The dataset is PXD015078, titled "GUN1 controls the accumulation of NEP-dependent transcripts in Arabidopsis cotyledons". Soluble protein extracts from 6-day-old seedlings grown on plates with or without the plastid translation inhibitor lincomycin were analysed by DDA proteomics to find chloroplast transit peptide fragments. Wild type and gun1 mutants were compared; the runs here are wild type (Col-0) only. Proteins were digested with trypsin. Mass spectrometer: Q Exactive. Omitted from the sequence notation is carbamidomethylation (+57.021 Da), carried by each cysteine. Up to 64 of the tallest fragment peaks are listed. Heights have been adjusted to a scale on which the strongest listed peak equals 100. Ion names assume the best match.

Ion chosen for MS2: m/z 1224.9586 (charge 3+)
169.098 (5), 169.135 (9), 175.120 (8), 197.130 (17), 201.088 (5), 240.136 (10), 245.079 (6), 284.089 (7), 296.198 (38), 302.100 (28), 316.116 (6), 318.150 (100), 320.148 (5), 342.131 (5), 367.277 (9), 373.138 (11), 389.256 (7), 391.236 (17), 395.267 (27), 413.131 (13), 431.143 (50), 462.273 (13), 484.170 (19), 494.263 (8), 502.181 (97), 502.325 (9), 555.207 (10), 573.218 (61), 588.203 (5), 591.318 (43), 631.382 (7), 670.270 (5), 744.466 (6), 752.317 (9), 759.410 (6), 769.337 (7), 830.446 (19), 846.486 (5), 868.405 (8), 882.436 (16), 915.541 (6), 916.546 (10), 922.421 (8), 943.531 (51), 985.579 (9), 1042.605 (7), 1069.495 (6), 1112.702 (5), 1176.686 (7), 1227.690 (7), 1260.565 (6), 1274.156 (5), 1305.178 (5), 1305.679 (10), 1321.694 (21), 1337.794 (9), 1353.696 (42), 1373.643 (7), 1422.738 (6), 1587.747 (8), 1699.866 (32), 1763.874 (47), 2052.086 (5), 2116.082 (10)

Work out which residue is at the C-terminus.
Arginine (R).

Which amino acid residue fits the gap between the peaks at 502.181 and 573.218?
A difference of 71.037 is observed; it matches alanine (A), residue mass 71.037.

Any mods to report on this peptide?
Yes, acetylation on the N-terminus and oxidation on M27.

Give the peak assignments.
int. AP 169.098 | int. PV-CO 169.135 | y1+ 175.120 | int. PV 197.130 | int. EA 201.088 | int. AAP 240.136 | int. DE 245.079 | b3-H2O+ 284.089 | int. PVV 296.198 | b3+ 302.100 | int. DEA 316.116 | int. PED 342.131 | int. GDEA 373.138 | y3+ 389.256 | int. VPPP 391.236 | int. PVVV 395.267 | b4-H2O+ 413.131 | b4+ 431.143 | int. PPPVA 462.273 | b5-H2O+ 484.170 | int. PPVAE 494.263 | b5+ 502.181 | b6-H2O+ 555.207 | b6+ 573.218 | int. PEDMD 588.203 | int. PPPVAE 591.318 | y5+ 631.382 | b7+ 670.270 | y6+ 744.466 | b8+ 769.337 | b9+ 868.405 | y15++ 882.436 | y8+ 916.546 | y10+ 1176.686 | y24++ 1305.178 | y24++ M+1 1305.679 | y25-CH4SO++ 1321.694 | y25++ 1353.696 | y12+ 1422.738 | y15-CH4SO+ 1699.866 | y15+ 1763.874 | y19-CH4SO+ 2052.086 | y19+ 2116.082

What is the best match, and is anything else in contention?
(+42.01)-SGDEAAPVVVPPPVAEPAAIPEDMDLM(+15.99)TALELTLR [0.90]; alternatively (+42.01)-SGDEAAPVVVPPPVAEPAAIPEDM(+15.99)DLMTALELTLR [0.10]